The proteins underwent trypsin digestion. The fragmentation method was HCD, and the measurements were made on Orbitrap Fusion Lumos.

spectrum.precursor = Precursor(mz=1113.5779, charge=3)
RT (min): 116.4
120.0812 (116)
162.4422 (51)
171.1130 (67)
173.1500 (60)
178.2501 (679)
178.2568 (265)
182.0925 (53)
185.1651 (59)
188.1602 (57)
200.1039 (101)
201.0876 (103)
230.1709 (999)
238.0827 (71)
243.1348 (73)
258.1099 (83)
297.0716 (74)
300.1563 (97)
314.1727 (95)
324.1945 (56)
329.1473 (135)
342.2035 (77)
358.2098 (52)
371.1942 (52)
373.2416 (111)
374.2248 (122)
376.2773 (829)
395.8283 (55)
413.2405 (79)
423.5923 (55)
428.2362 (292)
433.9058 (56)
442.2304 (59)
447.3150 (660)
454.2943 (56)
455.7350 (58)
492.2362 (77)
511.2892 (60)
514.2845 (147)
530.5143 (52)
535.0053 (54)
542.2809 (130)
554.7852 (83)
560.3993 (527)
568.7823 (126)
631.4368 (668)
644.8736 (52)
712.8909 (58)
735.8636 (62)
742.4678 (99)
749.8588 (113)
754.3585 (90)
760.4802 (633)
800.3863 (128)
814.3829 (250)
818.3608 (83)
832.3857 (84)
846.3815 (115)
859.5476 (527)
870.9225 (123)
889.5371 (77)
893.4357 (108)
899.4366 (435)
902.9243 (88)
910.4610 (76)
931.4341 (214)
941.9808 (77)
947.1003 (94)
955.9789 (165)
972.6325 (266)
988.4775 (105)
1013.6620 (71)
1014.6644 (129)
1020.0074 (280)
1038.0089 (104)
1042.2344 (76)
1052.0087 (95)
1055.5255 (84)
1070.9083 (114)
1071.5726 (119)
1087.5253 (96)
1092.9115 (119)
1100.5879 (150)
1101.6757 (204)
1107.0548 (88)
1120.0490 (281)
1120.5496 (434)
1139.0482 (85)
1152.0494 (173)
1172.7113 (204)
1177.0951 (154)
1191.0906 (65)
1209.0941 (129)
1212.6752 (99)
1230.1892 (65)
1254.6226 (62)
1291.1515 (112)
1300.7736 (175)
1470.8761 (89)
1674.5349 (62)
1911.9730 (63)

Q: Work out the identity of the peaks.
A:
- 376.28: y1
- 447.32: y2
- 560.40: y3
- 631.44: y4
- 760.48: y5
- 859.55: y6
- 972.63: y7
- 1101.68: y8
- 1172.71: y9
- 1300.77: y10
- 1470.88: y12
- 492.24: b2
- 742.47: y5-H2O
- 428.24: b2-CH4SO
- 542.28: b3-CH4SO
- 818.36: b5-CH4SO
- 300.16: internal ELG
- 314.17: internal AEL
- 324.19: internal ELV-H2O
- 329.15: internal QAE
- 342.20: internal ELV
- 371.19: internal QEL
- 413.24: internal ELGI
- 442.23: internal IQAE
- 120.08: Imm-F
- 230.17: whole tag

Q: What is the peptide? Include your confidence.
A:
  (tmt)-M(ox)DNM(ox)ERPESFQELGIQAELVEALAK(tmt): very strong, 99%

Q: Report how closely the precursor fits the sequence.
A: From the calculated m/z, 1113.5719, an error of +5.4 ppm follows.